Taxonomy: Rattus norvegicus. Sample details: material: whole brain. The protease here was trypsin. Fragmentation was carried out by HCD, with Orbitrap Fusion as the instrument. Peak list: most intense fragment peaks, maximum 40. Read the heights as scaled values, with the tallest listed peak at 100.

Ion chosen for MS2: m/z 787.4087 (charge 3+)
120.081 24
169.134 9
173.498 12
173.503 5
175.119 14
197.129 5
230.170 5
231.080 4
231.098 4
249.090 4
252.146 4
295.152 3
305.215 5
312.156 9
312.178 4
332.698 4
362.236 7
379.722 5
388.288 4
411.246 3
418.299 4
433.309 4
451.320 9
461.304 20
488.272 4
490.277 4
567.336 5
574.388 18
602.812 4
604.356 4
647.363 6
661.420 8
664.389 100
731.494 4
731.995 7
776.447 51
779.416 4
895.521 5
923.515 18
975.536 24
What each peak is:
  175.119 y1+
  312.178 y2+
  411.246 y3+
  567.336 y5+
  664.389 y6+
  332.698 y6++
  779.416 y7+
  975.536 y9+
  488.272 y9++
  362.236 b1+
  461.304 b2+
  574.388 b3+
  661.420 b4+
  776.447 b5+
  923.515 b6+
  295.152 y2-NH3+
  647.363 y6-NH3+
  433.309 a2+
  895.521 a6+
  169.134 VP-CO internal
  197.129 VP internal
  231.080 M(+15.99)T-H2O internal
  249.090 M(+15.99)T internal
  312.156 DVP internal
  490.277 PGVVH internal
  120.081 Imm-F
  305.215 tag ion
Peptide matches:
1. (+304.21)-GVLSDFM(+15.99)TDVPVDPGVVHR - 0.99
Precursor mass error: -5.2 ppm
Intensity explained: 84%
Bond coverage: 13 of 18
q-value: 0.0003
From protein: Tumor protein D54 (Tpd52l2, Q6PCT3)
Observed mass: 2359.204 Da
Stretches of unproven order: M7-V10, P11-V12, G15-V16